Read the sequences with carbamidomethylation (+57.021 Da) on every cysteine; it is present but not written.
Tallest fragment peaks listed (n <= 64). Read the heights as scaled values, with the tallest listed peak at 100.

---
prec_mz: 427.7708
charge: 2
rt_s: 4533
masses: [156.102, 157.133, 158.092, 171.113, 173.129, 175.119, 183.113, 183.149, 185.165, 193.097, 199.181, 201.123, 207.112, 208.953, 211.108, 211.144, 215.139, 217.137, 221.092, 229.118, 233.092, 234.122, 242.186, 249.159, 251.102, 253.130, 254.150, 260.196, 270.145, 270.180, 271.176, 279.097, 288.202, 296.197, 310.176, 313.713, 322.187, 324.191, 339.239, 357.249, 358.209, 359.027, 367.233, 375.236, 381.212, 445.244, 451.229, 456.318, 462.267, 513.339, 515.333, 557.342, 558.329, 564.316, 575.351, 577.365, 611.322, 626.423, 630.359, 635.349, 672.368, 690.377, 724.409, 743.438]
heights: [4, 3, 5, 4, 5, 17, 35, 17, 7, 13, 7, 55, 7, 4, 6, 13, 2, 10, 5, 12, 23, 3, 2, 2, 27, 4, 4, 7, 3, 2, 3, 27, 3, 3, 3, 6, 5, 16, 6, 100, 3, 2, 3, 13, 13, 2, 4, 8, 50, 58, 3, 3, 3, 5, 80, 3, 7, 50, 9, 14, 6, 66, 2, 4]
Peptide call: EVLGVPIK 99%
PTMs: none | Formula: C40H71N9O11 | Mass error: -0.3 ppm | Intensity explained: 39% | Source protein: Signal recognition particle protein (ffh, O67615) | Organism: Aquifex aeolicus | Order taken from the database: E1-V2, I7-K8
Peak identities: 201.123 = a2, 211.108 = b2-H2O, 229.118 = b2, 242.186 = y2-H2O, 254.150 = internal GVP, 260.196 = y2, 270.180 = internal VLG, 313.713 = y6++, 324.191 = b3-H2O, 339.239 = y3-H2O, 357.249 = y3, 367.233 = internal LGVP, 381.212 = b4-H2O, 456.318 = y4, 513.339 = y5, 626.423 = y6
Probably mixed in: YDLSSLR [z=2] - 175.119 = y1, 279.097 = b2, 288.202 = y2, 375.236 = y3, 462.267 = y4, 575.351 = y5, 690.377 = y6

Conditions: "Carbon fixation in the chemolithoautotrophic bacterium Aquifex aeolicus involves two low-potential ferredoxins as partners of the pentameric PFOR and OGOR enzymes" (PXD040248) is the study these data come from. The sample was obtained from Aquifex aeolicus. Sample details: strain: VF5; material: cells; medium: SME mineral medium with thiosulfate under H2/CO2; time: late exponential phase; extract: total protein extract (5% SDS), S-Trap digestion. Protein cleavage by trypsin. Acquisition: HCD on Q Exactive.